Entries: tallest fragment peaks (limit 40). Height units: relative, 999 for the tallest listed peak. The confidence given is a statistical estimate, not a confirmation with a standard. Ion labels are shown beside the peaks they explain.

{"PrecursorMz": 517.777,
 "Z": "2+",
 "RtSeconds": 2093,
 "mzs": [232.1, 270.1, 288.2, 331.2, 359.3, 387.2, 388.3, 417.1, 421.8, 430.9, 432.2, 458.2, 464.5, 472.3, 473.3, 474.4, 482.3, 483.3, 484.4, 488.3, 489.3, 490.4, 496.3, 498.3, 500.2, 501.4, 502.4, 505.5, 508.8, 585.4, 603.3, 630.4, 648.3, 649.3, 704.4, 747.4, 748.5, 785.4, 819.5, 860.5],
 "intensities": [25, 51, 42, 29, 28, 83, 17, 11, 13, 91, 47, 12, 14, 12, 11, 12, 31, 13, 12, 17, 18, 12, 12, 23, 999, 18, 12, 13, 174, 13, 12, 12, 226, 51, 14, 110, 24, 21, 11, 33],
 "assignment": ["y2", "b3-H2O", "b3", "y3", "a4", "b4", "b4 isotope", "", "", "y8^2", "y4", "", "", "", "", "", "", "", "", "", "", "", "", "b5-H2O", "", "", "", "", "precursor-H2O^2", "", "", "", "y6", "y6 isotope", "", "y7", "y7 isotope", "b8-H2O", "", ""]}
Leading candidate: SSLVESTVGR (99%)
Modifications: none; Intensity explained: 44%; Bond coverage: 6 of 9; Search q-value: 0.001; Organism: Clostridioides difficile; Order not fixed by the main ion series: E5-S6, G9-R10

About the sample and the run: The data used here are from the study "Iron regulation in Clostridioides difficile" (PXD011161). The sample is from Clostridioides difficile 050-P50-2011. Sample details: material: cells (cytoplasmic proteome); genotype: wild type; treatment: low iron; dose: 0.2 µM iron; time: exponential growth phase; medium: Clostridium difficile minimal medium (CDMM). The peptides result from digestion with trypsin. The instrument was LTQ Orbitrap Elite, and the fragmentation method was CID. Fragment m/z values are accurate only to about 0.5.